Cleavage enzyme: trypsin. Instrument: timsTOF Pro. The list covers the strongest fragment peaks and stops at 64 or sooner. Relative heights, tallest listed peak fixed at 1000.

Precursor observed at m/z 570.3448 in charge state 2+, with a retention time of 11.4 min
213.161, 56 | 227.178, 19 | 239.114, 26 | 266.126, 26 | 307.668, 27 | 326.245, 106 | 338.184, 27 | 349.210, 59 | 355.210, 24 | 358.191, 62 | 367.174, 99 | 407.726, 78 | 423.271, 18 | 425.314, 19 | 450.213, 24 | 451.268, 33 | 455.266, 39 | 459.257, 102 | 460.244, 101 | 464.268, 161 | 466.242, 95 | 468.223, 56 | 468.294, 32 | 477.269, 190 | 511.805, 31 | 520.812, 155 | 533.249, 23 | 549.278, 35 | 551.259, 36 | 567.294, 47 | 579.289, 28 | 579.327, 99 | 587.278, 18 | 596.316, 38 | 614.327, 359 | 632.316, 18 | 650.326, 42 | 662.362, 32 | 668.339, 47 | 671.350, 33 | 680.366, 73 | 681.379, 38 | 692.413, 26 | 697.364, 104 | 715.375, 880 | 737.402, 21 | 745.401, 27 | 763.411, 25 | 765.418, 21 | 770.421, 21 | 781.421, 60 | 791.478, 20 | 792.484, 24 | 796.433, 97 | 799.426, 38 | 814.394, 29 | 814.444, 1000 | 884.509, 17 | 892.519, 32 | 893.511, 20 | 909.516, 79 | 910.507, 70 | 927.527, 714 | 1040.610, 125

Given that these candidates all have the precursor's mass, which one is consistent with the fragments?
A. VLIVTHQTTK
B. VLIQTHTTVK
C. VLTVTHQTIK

Answer: A
How many b and y ions does each candidate match? 17 for A, 9 for B and 5 for C.

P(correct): 99%
Marked peaks:
y3+: 349.21
y4+: 477.27
y5+: 614.33
y5++: 307.67
y6+: 715.38
y6++: 358.19
y7+: 814.44
y7++: 407.73
y8+: 927.53
y8++: 464.27
y9+: 1040.61
y9++: 520.81
b2+: 213.16
b3+: 326.25
b4+: 425.31
b7+: 791.48
b8+: 892.52
y4-H2O+: 459.26
y4-NH3+: 460.24
y5-H2O+: 596.32
y6-H2O+: 697.36
y7-H2O+: 796.43
y8-H2O+: 909.52
y8-NH3+: 910.51
y8-H2O++: 455.27
y9-H2O++: 511.81
int. LI: 227.18
int. TH: 239.11
int. HQ: 266.13
int. VTH: 338.18
int. THQ: 367.17
int. IVTH: 451.27
int. VTHQ: 466.24
int. THQT: 468.22